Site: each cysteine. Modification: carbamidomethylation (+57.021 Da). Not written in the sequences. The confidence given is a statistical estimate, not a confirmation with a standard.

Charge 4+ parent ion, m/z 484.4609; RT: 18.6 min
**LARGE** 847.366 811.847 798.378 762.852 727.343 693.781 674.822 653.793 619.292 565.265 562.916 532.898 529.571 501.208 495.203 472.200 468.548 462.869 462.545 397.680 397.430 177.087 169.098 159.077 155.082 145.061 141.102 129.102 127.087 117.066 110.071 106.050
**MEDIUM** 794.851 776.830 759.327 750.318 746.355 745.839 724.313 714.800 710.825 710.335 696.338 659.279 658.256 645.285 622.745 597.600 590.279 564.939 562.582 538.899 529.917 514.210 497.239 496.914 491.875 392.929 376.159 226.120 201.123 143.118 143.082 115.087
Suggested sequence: SGPAASEHS[Phospho]HRSHHSLAS
Confidence in the match: 30%
Could also be: SGPAASEHSHRSHHS[Phospho]LAS, 30%; SGPAASEHSHRS[Phospho]HHSLAS, 20%; SGPAAS[Phospho]EHSHRSHHSLAS, 10%
The fragments leave the site open.
Protein: Segment polarity protein dishevelled homolog DVL-3 (DVL3, Q92997)
Organism: Homo sapiens
Peak annotations under the best match: y1 +S (106.050), y2 +A (177.087), y14^2 (811.847), y15^2 +A (847.366), y16^3 +P (597.600), b2 +SG (145.061), y2-H2O (159.077), y11-H2O^2 (659.279), y13-H3PO4^2 (727.343), y14-H3PO4^2 (762.852), y15-H3PO4^2 (798.378), b10-H3PO4^2 (472.200), a2 (117.066), int. GPA (226.120), H immonium (110.071)

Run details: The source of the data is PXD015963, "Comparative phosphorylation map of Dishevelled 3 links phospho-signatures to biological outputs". The sample analysed here came from Homo sapiens. The sample: strain: HEK293T; material: cells, anti-FLAG immunoprecipitate (DVL3 gel band); genotype: FLAG-DVL3 overexpression; treatment: NEK2 co-expression; extract: TiO2 phosphopeptide enrichment. Enzyme used for proteolysis: trypsin. Acquisition: HCD on LTQ Orbitrap Elite.